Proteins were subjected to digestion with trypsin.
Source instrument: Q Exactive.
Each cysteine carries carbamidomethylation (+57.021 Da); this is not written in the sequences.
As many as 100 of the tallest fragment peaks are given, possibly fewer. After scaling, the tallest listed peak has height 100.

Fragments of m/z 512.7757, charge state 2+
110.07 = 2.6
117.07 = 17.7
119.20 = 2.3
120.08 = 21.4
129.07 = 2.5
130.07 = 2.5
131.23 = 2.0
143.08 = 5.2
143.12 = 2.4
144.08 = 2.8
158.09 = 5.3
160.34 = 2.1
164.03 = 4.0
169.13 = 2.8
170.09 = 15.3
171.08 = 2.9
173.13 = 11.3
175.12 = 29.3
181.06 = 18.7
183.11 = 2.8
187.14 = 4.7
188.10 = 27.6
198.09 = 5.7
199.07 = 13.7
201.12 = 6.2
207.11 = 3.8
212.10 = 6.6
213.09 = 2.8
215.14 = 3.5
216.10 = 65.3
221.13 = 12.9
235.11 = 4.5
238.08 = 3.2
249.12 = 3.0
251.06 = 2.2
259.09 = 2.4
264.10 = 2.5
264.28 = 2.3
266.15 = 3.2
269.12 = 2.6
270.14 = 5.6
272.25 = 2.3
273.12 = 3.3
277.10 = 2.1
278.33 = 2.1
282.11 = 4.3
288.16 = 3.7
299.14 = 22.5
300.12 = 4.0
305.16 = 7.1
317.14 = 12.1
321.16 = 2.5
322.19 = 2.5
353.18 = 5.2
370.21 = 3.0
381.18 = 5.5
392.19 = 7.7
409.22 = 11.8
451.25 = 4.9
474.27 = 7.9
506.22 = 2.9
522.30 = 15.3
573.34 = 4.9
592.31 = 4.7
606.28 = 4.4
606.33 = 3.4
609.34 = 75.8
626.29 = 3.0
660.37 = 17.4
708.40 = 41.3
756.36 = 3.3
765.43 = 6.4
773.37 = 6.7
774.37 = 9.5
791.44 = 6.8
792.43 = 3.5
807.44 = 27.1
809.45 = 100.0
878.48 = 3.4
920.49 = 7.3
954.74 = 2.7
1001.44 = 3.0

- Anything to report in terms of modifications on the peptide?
  Nope.

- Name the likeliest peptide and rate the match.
  SQTVSLSFR
Estimated confidence: high, 99%

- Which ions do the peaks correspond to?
  imm(F) (120.08) | y1-NH3 (158.09) | int. TV-CO (173.13) | y1 (175.12) | int. TV-H2O (183.11) | a2 (188.10) | b2-H2O (198.09) | b2-NH3 (199.07) | int. TV (201.12) | int. SF-CO (207.11) | b2 (216.10) | int. SF (235.11) | int. TVS-H2O (270.14) | int. TVS (288.16) | b3-H2O (299.14) | b3-NH3 (300.12) | y2-NH3 (305.16) | b3 (317.14) | y2 (322.19) | y3-NH3 (392.19) | y3 (409.22) | y4 (522.30) | y5-NH3 (592.31) | y5 (609.34) | y6 (708.40) | y7-H2O (791.44) | y7 (809.45) | y8-NH3 (920.49)

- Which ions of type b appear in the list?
  b2 and b3.

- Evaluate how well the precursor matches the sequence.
  Calculation gives m/z 512.7747, hence an error of +1.9 ppm.

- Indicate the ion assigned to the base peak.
  At m/z 809.45 the ion is y7, which denotes the last 7 residues (TVSLSFR), charge 1+.

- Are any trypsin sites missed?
  No site was missed.